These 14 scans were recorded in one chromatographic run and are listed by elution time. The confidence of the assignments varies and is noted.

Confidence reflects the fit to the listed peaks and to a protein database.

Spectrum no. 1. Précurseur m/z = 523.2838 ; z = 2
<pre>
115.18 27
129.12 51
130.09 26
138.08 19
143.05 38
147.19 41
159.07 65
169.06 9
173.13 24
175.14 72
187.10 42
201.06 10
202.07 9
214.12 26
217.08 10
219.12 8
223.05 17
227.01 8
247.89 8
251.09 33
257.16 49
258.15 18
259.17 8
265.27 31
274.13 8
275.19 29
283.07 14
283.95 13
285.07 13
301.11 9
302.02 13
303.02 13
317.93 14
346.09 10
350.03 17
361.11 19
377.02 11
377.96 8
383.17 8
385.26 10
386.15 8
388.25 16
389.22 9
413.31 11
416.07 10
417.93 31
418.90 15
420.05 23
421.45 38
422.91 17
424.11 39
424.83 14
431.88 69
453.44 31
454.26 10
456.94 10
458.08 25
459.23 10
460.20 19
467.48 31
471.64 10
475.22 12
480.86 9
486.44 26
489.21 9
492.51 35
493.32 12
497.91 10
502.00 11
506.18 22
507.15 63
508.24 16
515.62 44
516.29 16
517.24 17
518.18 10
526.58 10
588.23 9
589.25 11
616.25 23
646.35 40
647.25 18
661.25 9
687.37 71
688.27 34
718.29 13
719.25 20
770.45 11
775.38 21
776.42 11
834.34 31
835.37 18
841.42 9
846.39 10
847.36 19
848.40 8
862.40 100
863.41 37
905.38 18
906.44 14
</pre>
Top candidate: not identified

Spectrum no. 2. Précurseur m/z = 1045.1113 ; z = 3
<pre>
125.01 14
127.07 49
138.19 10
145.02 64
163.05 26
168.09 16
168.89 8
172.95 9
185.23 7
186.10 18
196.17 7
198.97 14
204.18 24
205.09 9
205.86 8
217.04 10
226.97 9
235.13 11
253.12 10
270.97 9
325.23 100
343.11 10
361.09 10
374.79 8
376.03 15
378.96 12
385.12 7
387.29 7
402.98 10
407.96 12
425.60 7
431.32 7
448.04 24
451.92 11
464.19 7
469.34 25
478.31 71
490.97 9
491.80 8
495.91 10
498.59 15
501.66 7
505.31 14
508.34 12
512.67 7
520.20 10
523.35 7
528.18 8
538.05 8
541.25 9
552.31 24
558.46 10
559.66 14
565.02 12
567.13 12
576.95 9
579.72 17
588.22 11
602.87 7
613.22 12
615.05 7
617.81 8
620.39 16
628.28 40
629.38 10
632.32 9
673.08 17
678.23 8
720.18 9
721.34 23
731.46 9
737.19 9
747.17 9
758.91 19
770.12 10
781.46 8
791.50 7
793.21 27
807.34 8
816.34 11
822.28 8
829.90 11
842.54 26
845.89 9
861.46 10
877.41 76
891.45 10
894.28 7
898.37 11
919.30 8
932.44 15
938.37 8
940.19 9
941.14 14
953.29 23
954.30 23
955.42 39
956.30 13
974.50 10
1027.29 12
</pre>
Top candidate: no reliable match

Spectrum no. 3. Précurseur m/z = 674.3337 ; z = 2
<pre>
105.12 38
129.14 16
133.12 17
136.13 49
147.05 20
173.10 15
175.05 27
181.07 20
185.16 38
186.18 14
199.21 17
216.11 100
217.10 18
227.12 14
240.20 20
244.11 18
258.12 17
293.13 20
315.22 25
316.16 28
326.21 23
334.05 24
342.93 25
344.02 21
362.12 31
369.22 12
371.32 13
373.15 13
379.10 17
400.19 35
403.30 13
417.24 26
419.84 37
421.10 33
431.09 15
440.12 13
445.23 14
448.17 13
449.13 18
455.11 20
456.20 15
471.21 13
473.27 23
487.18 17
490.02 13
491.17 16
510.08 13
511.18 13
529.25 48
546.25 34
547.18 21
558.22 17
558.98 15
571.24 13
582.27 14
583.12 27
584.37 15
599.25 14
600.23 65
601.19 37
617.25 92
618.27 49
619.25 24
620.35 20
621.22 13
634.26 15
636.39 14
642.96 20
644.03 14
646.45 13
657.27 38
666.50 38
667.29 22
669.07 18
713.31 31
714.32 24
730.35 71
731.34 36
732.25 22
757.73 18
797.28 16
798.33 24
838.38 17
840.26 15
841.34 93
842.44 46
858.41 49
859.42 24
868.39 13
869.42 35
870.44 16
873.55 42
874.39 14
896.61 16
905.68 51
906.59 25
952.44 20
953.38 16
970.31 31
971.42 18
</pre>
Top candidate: none found

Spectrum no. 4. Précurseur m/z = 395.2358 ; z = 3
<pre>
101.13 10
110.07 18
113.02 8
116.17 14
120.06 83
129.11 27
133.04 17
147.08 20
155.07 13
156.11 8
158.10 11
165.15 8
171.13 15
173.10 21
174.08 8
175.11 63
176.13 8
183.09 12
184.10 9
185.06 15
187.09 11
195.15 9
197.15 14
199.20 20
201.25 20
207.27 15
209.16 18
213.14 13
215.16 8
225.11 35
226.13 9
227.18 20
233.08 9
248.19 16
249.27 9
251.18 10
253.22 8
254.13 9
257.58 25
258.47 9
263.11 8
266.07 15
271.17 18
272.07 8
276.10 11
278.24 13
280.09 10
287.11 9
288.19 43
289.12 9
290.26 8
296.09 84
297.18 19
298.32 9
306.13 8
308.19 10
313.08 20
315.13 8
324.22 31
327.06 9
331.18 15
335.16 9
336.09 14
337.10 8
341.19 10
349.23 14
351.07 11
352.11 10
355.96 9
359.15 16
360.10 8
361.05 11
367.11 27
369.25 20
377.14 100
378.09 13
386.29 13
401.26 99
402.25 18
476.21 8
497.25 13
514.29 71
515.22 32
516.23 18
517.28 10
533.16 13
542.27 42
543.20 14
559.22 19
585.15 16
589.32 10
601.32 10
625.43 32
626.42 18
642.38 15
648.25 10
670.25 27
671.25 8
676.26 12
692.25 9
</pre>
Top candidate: SHAVFQIILR [probable, 90%]
Labelled peaks:
110.07: immonium H
120.06: immonium F
158.10: y1-NH3+
175.11: y1+
225.11: b2+
288.19: y2+
296.09: b3+
377.14: b4-H2O+
378.09: b4-H2O+ 13C
401.26: y3+
402.25: y3+ 13C
514.29: y4+
515.22: y4+ 13C
542.27: b5+
543.20: b5+ 13C
642.38: y5+
670.25: b6+
671.25: b6+ 13C

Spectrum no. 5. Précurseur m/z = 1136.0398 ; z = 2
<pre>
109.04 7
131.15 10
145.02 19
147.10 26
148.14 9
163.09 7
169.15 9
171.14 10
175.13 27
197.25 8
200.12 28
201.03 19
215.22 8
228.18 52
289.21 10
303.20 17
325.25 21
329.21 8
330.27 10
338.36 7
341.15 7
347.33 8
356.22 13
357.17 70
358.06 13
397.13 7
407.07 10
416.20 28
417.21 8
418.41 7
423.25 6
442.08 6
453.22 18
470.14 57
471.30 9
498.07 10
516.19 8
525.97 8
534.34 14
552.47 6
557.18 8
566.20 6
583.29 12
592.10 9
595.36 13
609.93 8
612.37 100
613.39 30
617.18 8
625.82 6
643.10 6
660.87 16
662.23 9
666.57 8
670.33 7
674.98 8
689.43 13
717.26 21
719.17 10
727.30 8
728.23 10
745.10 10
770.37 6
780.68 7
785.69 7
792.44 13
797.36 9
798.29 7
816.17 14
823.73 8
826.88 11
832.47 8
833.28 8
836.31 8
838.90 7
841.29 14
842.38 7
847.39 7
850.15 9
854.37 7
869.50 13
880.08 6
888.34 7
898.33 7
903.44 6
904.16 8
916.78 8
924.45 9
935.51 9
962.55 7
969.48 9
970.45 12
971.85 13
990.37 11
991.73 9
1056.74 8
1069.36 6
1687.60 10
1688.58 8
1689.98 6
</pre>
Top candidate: no confident match

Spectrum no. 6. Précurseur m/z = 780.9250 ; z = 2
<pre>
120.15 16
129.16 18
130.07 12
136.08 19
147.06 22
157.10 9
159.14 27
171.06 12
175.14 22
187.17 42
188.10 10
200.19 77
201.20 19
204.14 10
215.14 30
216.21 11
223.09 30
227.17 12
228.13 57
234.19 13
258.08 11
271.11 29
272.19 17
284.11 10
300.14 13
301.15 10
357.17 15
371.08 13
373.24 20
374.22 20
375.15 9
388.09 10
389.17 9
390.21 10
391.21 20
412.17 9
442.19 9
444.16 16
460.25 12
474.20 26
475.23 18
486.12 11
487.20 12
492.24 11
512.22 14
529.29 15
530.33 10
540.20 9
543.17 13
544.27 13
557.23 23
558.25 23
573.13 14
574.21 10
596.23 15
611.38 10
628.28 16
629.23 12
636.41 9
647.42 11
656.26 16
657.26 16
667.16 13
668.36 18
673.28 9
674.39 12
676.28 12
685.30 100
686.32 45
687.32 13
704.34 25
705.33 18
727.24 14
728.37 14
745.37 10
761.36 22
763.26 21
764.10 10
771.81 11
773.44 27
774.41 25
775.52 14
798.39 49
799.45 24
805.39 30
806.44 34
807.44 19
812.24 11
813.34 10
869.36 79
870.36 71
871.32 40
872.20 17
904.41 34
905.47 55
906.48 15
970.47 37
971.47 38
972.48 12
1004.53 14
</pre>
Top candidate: NIYTVTALPIGNER [probable, 95%]
Labelled peaks:
136.08: immonium Y
157.10: y1-H2O+
175.14: y1+
200.19: a2+
228.13: b2+
373.24: b3-H2O+
374.22: b3-NH3+
391.21: b3+
474.20: b4-H2O+
492.24: b4+
674.39: b6-H2O+
685.30: y6+
686.32: y6+ 13C
745.37: b7-H2O+
763.26: b7+
764.10: b7+ 13C
771.81: precursor-H2O++
798.39: y7+
799.45: y7+ 13C
869.36: y8+
970.47: y9+

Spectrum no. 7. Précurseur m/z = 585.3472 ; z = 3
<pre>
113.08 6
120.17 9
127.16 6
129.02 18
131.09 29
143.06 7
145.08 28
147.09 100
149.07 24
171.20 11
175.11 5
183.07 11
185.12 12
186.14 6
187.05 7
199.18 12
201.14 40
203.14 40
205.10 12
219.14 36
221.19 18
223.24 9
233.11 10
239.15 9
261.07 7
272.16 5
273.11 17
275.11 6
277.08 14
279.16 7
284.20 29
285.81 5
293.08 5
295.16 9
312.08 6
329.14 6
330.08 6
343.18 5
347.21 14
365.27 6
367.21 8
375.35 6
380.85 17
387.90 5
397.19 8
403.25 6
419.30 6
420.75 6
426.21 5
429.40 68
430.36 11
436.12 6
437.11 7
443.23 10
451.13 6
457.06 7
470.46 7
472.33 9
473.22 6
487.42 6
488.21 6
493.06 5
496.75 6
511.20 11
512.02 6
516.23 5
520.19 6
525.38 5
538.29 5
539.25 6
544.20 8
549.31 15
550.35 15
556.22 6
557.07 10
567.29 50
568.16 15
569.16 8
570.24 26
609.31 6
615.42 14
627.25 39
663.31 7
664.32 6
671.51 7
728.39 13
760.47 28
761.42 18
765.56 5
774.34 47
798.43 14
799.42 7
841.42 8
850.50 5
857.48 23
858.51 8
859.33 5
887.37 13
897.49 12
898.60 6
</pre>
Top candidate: unidentified

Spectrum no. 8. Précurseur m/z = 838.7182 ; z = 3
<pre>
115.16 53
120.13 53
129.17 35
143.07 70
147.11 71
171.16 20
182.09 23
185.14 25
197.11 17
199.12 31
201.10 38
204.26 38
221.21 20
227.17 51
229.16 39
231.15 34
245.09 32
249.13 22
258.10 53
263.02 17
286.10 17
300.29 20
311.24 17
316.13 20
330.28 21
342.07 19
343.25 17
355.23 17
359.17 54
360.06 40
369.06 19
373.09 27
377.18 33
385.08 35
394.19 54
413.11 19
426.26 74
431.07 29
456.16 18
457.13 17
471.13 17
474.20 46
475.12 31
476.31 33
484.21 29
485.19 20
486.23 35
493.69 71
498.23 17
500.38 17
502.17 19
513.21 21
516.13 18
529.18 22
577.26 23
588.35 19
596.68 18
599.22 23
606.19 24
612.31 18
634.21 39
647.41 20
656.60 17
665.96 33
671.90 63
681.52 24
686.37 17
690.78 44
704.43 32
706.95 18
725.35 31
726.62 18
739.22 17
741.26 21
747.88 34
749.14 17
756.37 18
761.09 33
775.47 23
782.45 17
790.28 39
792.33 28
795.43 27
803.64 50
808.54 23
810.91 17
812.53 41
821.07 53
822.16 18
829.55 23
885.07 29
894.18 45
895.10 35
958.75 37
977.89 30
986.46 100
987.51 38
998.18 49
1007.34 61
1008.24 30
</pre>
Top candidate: none found

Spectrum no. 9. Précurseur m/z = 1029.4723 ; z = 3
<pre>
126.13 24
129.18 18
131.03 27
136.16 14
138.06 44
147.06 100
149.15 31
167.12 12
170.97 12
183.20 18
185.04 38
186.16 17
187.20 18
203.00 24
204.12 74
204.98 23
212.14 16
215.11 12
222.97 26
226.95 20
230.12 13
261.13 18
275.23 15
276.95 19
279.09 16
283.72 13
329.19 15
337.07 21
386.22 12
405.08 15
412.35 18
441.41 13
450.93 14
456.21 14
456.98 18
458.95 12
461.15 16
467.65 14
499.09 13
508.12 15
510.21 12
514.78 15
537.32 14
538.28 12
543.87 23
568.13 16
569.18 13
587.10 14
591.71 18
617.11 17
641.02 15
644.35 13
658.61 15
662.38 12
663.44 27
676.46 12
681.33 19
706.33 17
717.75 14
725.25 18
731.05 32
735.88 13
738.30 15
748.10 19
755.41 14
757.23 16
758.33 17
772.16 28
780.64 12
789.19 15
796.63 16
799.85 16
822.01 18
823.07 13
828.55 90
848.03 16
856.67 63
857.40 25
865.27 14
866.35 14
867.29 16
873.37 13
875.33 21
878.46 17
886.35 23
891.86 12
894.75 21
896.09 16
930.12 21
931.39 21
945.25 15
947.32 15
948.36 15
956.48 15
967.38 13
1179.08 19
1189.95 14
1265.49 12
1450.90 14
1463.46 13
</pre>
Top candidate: no reliable match

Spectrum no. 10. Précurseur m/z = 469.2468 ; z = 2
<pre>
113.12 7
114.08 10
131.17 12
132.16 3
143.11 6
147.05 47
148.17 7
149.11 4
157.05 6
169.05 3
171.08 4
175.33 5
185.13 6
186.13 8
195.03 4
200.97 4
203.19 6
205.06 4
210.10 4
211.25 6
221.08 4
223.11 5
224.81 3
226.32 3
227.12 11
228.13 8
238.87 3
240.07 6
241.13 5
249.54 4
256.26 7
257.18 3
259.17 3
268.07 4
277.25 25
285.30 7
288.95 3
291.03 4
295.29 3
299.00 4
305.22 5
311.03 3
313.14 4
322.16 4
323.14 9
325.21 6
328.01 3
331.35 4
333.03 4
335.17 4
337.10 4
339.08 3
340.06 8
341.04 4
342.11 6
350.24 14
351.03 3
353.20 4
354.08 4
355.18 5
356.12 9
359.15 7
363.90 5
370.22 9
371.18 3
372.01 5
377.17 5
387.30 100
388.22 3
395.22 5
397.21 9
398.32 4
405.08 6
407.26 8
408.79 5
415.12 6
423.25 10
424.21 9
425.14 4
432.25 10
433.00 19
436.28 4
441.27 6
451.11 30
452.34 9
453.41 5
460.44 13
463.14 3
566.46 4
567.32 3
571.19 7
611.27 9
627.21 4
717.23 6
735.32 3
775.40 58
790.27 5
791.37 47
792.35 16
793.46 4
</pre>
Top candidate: unassigned

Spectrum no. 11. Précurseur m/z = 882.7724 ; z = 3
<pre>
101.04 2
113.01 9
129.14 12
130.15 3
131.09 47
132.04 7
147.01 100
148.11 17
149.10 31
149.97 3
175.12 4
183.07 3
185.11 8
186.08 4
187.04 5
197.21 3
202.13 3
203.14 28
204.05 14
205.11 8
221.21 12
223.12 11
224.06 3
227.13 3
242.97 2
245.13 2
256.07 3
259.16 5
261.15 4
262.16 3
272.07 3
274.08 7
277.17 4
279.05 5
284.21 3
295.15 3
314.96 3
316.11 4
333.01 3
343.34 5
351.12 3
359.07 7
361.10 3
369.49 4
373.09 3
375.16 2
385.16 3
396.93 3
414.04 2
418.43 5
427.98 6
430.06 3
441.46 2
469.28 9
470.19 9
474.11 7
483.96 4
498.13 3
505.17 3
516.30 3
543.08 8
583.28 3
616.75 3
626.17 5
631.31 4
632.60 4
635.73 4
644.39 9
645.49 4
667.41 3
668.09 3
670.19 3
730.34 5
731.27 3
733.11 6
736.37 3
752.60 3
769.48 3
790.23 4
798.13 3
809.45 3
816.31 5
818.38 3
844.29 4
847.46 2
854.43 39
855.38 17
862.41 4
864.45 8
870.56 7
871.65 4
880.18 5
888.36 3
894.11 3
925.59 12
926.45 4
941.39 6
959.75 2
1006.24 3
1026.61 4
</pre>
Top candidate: ASDLSPVSMPFASNSETAPLTLASPR [probable, 95%]
Labelled peaks:
131.09: a2+
175.12: y1+
274.08: b3+
474.11: b5+
644.39: y6+
645.49: y6+ 13C
854.43: y8+
855.38: y8+ 13C
888.36: b9+
925.59: y9+
926.45: y9+ 13C
1026.61: y10+

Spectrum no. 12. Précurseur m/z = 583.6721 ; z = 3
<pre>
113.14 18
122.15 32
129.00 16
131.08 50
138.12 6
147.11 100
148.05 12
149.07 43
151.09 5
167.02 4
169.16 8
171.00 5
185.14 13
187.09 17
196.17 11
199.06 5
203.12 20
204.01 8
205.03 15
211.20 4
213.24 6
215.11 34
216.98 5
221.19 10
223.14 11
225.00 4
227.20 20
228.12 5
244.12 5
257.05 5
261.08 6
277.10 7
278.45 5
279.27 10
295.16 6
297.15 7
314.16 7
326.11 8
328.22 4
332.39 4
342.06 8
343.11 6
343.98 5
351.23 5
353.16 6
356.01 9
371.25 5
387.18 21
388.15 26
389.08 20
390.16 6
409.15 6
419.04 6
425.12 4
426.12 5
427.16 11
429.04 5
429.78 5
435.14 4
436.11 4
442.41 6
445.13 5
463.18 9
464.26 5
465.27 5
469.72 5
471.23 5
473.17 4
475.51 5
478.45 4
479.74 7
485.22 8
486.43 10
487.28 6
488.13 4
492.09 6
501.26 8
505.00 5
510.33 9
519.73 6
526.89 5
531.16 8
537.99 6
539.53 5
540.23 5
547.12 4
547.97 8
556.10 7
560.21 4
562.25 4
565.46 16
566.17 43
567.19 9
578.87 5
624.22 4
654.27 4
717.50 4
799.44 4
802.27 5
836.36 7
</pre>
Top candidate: none found

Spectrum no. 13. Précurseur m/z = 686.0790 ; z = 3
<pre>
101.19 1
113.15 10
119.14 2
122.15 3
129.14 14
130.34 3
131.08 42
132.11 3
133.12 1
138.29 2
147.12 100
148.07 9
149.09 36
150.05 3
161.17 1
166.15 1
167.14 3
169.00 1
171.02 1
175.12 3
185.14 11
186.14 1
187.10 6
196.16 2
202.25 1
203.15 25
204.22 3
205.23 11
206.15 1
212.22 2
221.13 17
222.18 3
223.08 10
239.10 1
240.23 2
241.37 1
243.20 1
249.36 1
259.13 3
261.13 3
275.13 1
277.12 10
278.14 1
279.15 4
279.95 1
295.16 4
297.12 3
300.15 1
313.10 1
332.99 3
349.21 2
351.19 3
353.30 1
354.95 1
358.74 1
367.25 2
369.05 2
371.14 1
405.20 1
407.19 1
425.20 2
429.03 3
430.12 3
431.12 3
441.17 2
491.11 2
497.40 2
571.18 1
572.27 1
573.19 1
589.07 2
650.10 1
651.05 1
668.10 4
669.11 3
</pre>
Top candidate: no confident match

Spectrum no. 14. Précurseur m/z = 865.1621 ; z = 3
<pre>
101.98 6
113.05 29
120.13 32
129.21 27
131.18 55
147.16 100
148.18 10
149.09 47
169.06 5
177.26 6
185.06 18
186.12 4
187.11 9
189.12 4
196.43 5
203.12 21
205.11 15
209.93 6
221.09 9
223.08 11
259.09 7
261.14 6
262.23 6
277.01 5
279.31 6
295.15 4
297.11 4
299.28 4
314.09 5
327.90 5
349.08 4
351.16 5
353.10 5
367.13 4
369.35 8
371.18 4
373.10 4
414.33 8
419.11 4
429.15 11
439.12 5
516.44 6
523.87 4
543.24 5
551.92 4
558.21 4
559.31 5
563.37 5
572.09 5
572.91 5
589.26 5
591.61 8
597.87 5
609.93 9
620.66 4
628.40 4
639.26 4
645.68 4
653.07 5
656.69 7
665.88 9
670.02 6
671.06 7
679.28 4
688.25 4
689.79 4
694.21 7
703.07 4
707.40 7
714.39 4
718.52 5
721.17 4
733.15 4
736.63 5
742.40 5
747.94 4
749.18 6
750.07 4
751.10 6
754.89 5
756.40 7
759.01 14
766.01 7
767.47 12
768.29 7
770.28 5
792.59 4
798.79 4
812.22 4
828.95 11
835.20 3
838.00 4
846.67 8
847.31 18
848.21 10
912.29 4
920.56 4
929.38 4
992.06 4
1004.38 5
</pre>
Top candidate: unassigned

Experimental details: Origin (species): Mus musculus. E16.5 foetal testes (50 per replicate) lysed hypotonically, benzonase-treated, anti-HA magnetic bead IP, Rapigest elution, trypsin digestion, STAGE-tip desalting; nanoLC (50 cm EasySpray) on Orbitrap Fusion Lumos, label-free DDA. Conditions of this sample: material: foetal testis; time: embryonic day 16.5; genotype: wild type; treatment: benzonase; extract: anti-HA immunoprecipitation. Proteolysis: trypsin. Instrument and fragmentation method: Orbitrap Fusion Lumos, HCD. Expect fragment mass errors of up to 0.5 m/z.